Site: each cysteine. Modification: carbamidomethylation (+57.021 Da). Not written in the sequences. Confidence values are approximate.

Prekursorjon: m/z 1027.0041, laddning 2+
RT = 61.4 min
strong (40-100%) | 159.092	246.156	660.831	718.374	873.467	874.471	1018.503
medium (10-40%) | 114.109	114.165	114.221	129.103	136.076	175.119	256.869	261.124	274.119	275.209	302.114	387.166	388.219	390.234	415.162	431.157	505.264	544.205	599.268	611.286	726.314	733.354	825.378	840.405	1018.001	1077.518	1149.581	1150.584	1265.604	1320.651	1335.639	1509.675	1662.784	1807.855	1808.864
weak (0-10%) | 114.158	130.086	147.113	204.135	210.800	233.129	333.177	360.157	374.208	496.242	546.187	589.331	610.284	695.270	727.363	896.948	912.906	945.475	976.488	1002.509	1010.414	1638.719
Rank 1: YPIPFDSRPFDETIEAR
How sure: very strong, 99%
Modified residues: none
Elemental formula: C94H137N23O29
Explained intensity: 42%
Bonds covered: 9 of 16
Stretches of unproven order: P4-D6, S7-R8, P9-D11, T13-E15
Fragment annotation:
660.831: y11 2+
246.156: y2
718.374: y6
1018.503: precursor-H2O 2+ iso1
1335.639: b11
1018.001: precursor-H2O 2+
261.124: b2
175.119: y1
1077.518: y9
840.405: y14 2+
733.354: b6
1320.651: y11
1808.864: b15 iso1
136.076: imm. Y
1662.784: y14-NH3
1807.855: b15
233.129: a2
896.948: y15 2+
374.208: b3
589.331: y5
945.475: y16 2+
360.157: int PFD
976.488: b8

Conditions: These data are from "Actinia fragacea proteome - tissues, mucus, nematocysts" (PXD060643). The sample was sourced from Actinia fragacea. Sample conditions: extract: SDT buffer protein extract, trypsin digest. Digested with trypsin. Instrument = Q Exactive HF; fragmentation = HCD.